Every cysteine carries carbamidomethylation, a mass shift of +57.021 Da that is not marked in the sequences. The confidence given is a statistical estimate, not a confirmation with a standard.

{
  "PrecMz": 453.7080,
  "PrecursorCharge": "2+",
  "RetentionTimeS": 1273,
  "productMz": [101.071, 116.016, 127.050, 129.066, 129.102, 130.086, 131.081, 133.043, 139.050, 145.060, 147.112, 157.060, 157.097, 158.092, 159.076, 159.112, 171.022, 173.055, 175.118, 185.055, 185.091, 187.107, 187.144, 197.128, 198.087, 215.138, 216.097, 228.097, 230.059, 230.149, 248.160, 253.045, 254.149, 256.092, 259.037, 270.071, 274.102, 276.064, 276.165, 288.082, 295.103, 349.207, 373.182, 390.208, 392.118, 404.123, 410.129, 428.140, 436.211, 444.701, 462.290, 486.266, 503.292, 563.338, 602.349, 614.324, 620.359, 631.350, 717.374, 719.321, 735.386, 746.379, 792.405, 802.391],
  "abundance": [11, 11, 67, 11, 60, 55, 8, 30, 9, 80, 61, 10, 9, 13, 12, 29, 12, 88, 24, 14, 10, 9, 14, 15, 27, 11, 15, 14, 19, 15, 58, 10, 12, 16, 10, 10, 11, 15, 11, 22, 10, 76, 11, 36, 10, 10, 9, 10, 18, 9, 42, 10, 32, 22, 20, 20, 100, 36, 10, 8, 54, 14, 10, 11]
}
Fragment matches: {"175.118": "y1 +R", "276.165": "y2 +T", "390.208": "y3 +N", "503.292": "y4 +L", "631.350": "y5 +Q", "746.379": "y6 +D", "276.064": "b2 +CD", "404.123": "b3 +Q", "158.092": "y1-NH3", "373.182": "y3-NH3", "486.266": "y4-NH3", "614.324": "y5-NH3", "133.043": "a1", "444.701": "prec-H2O^2+", "101.071": "immonium Q"}
First choice: CDQLNTR - 0.99
Mods: only the fixed ones; Chemical formula: C34H59N13O14S; Calculated monoisotopic mass: 905.4025 Da; Precursor error: -1.2 ppm; Cleavages seen: 6 of 6; Observed mass: 905.401 Da

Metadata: The material is from Brugia malayi. Conditions of this sample: material: microfilariae; time: microfilariae; treatment: PNGase F deglycosylation in 18O water; extract: total tryptic peptides (no enrichment). For digestion, trypsin was used. Note that the data were acquired on Q Exactive with HCD fragmentation.